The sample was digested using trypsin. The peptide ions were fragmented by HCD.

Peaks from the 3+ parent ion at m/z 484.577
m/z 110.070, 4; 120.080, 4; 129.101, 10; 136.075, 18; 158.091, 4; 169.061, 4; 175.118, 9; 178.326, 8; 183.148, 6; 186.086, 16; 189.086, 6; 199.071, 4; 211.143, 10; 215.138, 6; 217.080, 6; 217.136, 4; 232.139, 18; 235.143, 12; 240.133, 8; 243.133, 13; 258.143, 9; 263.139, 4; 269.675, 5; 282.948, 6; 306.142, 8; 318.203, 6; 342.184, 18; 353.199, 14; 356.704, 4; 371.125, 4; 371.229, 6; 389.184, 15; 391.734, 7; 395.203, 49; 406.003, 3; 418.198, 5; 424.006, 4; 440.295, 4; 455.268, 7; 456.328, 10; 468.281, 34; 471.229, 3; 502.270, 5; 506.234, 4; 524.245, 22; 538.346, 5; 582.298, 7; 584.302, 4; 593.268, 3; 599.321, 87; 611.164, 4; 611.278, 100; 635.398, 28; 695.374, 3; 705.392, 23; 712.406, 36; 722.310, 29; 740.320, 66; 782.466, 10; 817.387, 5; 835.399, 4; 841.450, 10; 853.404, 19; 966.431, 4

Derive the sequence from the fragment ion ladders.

The precursor ion at m/z 484.577 carries charge 3+, so its neutral mass is 1450.709 Da.

Reading from the C-terminal end, the y series starts at water plus a proton (19.018):
y1 175.118: +156.100 = R
y2 232.139: +57.021 = G
y3 395.203: +163.064 = Y
y4 524.245: +129.042 = E
y5 611.278: +87.033 = S
y6 740.320: +129.042 = E
y7 853.404: +113.084 = L/I
From the last y ion to the whole peptide (MH+): 598.31 = an open gap

b ladder, read from the N-terminal end, beginning with a proton (1.007):
b2 258.143: +257.136 = a gap consistent with A + W, or E + K, or R + T
b4 468.281: +210.138 = a gap consistent with L/I + P
b5 599.321: +131.040 = M
b6 712.406: +113.085 = L/I
b7 841.450: +129.044 = E

Reading, N- to C-terminus: {257.136}{210.138}MLESEYGR (unresolved stretches are given as masses). Read L as L or I.

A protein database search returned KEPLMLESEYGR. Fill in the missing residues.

257.136 Da is KE, whose residues add up to 257.138.
210.138 Da is PL, whose residues add up to 210.137.
Peptide mass: 1450.713 Da (calculated).

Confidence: very high, 99%
Explained peaks: 175.12 is y1 | 232.14 is y2 | 395.20 is y3 | 524.25 is y4 | 611.28 is y5 | 306.14 is y5^2 | 740.32 is y6 | 853.40 is y7 | 258.14 is b2 | 468.28 is b4 | 599.32 is b5 | 712.41 is b6 | 356.70 is b6^2 | 841.45 is b7 | 158.09 is y1-NH3 | 506.23 is y4-H2O | 593.27 is y5-H2O | 722.31 is y6-H2O | 835.40 is y7-H2O | 418.20 is y7-H2O^2 | 966.43 is y8-H2O | 240.13 is b2-H2O | 582.30 is b5-NH3 | 695.37 is b6-NH3 | 183.15 is internal PL-CO | 189.09 is internal ES-CO | 199.07 is internal ES-H2O | 211.14 is internal PL | 215.14 is internal LE-CO | 217.08 is internal ES | 243.13 is internal LE | 342.18 is internal PLM | 455.27 is internal PLML | 471.23 is internal EPLM | 136.08 is imm(Y)